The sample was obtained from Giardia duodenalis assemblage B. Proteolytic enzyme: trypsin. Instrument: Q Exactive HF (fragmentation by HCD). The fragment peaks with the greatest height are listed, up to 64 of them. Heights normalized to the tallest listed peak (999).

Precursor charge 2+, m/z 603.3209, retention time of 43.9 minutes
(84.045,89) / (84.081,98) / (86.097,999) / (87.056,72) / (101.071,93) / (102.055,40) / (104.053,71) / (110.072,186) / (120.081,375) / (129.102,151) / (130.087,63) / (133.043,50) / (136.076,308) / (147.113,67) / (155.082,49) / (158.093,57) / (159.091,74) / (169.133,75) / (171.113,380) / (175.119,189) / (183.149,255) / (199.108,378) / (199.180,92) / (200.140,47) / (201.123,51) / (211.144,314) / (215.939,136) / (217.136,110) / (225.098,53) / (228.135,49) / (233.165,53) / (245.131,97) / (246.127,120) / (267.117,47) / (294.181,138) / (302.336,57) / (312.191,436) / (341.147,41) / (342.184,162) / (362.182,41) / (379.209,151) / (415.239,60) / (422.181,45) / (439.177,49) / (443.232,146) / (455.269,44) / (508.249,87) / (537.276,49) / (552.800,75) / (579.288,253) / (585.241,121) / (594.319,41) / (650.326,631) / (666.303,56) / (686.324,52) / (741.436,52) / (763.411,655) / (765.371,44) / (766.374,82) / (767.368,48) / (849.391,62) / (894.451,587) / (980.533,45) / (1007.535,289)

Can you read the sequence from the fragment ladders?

Given a precursor m/z of 603.3209 and a charge of 2+, the neutral mass equals 1204.627 Da.

y fragments, read from the C-terminus, starting with one water and one proton (19.018):
y1 175.119: +156.101 = R
y3 379.209: +204.090 = a gap that fits F + G (order open)
y4 508.249: +129.040 = E
y5 579.288: +71.039 = A
y6 650.326: +71.038 = A
y7 763.411: +113.085 = L/I
y8 894.451: +131.040 = M
y9 1007.535: +113.084 = L/I
Intact peptide (MH+) less the final y ion: 198.10 = a gap that fits P + T (order open)

b ions: N-terminus first, starting mass one proton (1.007):
b2 199.108: +198.101 = a gap that fits P + T (order open)
b3 312.191: +113.083 = L/I
b4 443.232: +131.041 = M

What the steps support is {198.101}LMLAAE{204.090}R; they leave the rest open. L stands for leucine or isoleucine, which have the same mass.

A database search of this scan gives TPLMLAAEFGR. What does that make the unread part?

TP accounts for the 198.101 gap (calc. 198.100).
FG accounts for the 204.090 gap (calc. 204.090).
Total: 1204.627 Da calculated, 1204.627 Da from the precursor.

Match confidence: 99%
Marked peaks:
imm. E-H2O: 84.05
imm. L/I: 86.10
imm. E: 102.06
imm. M: 104.05
imm. F: 120.08
y1-NH3: 158.09
a2: 171.11
y1: 175.12
int PL-CO: 183.15
b2: 199.11
int PL: 211.14
int LM-CO: 217.14
int LM: 245.13
b3-H2O: 294.18
b3: 312.19
int PLM: 342.18
y3-NH3: 362.18
y3: 379.21
a4: 415.24
b4: 443.23
int PLML: 455.27
y4: 508.25
y10++: 552.80
y5: 579.29
parent-H2O++: 594.32
y6: 650.33
y7: 763.41
y8: 894.45
y9: 1007.54